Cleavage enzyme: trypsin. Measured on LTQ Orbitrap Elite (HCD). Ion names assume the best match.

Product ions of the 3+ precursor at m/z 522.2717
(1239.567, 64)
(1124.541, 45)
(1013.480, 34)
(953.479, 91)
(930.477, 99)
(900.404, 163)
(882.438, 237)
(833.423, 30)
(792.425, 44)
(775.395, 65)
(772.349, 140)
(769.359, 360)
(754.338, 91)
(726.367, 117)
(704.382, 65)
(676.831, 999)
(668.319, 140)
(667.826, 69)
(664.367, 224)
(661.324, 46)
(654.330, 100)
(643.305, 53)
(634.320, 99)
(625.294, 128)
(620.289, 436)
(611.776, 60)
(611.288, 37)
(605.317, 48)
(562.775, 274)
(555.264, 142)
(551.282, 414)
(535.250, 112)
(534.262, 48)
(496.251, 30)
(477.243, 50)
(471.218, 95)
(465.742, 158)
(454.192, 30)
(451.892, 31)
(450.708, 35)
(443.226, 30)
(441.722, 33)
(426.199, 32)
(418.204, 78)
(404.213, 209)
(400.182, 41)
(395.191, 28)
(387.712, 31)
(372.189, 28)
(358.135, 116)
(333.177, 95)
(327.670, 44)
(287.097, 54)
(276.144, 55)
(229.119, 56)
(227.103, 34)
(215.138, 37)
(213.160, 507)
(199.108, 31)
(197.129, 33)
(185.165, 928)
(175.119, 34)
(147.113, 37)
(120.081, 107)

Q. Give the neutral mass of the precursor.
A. It comes to 1563.793 Da, via (m/z − 1.00728) × 3.

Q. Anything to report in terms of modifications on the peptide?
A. No, none to report.

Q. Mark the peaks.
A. 175.119 -> y1 +R | 418.204 -> y3 +NE | 555.264 -> y4 +H | 654.330 -> y5 +V | 327.670 -> y5 2+ | 769.359 -> y6 +D | 882.438 -> y7 +I | 441.722 -> y7 2+ | 953.479 -> y8 +A | 477.243 -> y8 2+ | 534.262 -> y9 2+ +N | 1124.541 -> y10 +G | 562.775 -> y10 2+ | 1239.567 -> y11 +D | 620.289 -> y11 2+ | 676.831 -> y12 2+ +I | 726.367 -> y13 2+ +V | 213.160 -> b2 +LV | 611.288 -> y11-H2O 2+ | 611.776 -> y11-NH3 2+ | 667.826 -> y12-H2O 2+ | 668.319 -> y12-NH3 2+ | 185.165 -> a2 | 229.119 -> int ID | 287.097 -> int DGN | 358.135 -> int DGNA | 400.182 -> int IDGN

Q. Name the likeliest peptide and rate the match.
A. LVIDGNAIDVHNER - almost certain
Probable co-eluting peptide: EIRDEEQLFAGEK (3+, m/z 521.93): 147.113 -> y1 | 333.177 -> y3 | 404.213 -> y4 | 551.282 -> y5 | 643.305 -> b5 | 664.367 -> y6 | 772.349 -> b6 | 792.425 -> y7 | 900.404 -> b7